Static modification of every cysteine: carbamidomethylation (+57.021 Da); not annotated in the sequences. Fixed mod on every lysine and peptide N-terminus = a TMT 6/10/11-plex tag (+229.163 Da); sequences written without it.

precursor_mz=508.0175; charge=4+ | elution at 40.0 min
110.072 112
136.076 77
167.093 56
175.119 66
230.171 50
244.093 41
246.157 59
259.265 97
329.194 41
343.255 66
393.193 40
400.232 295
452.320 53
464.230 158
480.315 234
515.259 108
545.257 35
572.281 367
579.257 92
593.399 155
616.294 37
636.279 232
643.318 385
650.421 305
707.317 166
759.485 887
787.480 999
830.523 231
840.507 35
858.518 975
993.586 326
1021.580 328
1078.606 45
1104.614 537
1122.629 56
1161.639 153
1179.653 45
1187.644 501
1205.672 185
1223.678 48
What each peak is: 175.119 = y1 +R | 246.157 = y2 +A | 393.193 = y3 +M(+15.99) | 464.230 = y4 +A | 579.257 = y5 +D | 636.279 = y6 +G | 707.317 = y7 +A | 343.255 = b1 +L | 480.315 = b2 +H | 593.399 = b3 +I | 650.421 = b4 +G | 787.480 = b5 +H | 858.518 = b6 +A | 1021.580 = b7 +Y | 1122.629 = b8 +T | 1223.678 = b9 +T | 329.194 = y3-CH4SO | 400.232 = y4-CH4SO | 515.259 = y5-CH4SO | 572.281 = y6-CH4SO | 643.318 = y7-CH4SO | 840.507 = b6-H2O | 1104.614 = b8-H2O | 1205.672 = b9-H2O | 452.320 = a2 | 759.485 = a5 | 830.523 = a6 | 993.586 = a7 | 244.093 = AGD internal | 110.072 = immonium H | 136.076 = immonium Y | 230.171 = tag ion
Best match: LHIGHAYTTVAGDAM(+15.99)AR
Chance of being right: 0.99
Modifications: oxidation on M15 | Precursor mass error: -0.2 ppm | Explained intensity: 89% | Protein: Methionine--tRNA ligase (metG, P37465) | Position in protein: 21-37 | Organism: Bacillus subtilis | Precursor neutral mass: 2028.041 Da | Order taken from the database: none

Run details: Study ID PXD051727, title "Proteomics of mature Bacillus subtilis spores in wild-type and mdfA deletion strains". Sample species: Bacillus subtilis PY79. Sample conditions: strain: PY79; material: mature spores; extract: high pH reversed-phase peptide fraction; fraction: 5. The protein sample was treated with trypsin for digestion. Mass spectrometer: Orbitrap Fusion.